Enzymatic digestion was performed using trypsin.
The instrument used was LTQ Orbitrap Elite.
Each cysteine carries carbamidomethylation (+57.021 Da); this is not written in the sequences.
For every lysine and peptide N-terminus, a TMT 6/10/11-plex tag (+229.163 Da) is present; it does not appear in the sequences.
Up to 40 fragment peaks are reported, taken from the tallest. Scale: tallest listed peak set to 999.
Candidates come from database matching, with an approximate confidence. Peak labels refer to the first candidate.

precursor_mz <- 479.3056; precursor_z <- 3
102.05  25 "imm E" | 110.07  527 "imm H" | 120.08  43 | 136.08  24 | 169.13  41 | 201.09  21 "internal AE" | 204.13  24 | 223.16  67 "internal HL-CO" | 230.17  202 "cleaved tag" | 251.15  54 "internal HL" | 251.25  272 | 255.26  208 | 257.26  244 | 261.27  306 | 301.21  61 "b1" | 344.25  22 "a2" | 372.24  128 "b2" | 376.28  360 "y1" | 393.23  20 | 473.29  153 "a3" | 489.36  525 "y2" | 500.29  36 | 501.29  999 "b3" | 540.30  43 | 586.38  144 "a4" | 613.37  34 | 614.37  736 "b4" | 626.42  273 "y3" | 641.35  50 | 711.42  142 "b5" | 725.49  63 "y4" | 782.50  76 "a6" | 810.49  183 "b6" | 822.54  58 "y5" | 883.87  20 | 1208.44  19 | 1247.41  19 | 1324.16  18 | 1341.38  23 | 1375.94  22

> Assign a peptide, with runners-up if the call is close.
AAEIPVHLK - 99%

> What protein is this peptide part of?
Glutathione S-transferase (MGAL_10B047870, A0A8B6H6E0), residues 52 to 60 (other genes whose proteins hold it: 1).

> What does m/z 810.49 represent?
Ion: b6. m/z: 810.49. Corresponds to the first 6 residues (AAEIPV), charge 1+.